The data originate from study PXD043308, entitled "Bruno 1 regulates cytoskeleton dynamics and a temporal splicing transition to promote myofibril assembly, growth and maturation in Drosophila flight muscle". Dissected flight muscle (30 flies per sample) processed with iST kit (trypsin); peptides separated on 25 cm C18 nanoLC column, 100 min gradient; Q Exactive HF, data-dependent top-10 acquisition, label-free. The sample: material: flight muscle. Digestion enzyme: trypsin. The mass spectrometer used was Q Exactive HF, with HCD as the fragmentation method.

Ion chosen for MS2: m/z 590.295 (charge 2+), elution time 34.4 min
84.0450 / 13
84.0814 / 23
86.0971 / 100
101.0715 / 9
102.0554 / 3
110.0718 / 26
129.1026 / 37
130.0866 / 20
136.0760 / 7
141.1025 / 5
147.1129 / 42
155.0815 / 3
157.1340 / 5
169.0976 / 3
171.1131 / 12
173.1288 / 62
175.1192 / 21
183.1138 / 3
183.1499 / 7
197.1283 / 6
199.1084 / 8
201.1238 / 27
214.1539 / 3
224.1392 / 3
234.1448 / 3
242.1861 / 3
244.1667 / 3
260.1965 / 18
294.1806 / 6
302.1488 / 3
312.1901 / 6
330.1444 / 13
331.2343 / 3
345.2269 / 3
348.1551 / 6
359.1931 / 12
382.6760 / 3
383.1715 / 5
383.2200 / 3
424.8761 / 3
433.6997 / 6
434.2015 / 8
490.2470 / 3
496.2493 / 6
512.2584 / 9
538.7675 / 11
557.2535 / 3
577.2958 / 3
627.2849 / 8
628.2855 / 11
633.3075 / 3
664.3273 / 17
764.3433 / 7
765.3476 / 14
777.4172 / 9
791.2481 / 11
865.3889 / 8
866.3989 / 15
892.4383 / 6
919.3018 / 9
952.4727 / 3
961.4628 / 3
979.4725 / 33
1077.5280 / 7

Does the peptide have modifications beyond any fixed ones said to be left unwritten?
Nope.

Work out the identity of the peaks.
147.1129 -> y1 +K, 234.1448 -> y2 +S, 577.2958 -> y5 +NQT, 664.3273 -> y6 +S, 777.4172 -> y7 +I, 892.4383 -> y8 +D, 979.4725 -> y9 +S, 201.1238 -> b2 +SL, 129.1026 -> y1-H2O, 130.0866 -> y1-NH3, 961.4628 -> y9-H2O, 183.1138 -> b2-H2O, 173.1288 -> a2, 330.1444 -> internal SNQ, 84.0450 -> imm Q-NH3, 84.0814 -> imm K-NH3, 86.0971 -> imm L/I, 101.0715 -> imm Q

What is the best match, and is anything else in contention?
{"SLSDISNQTSK": "99%"}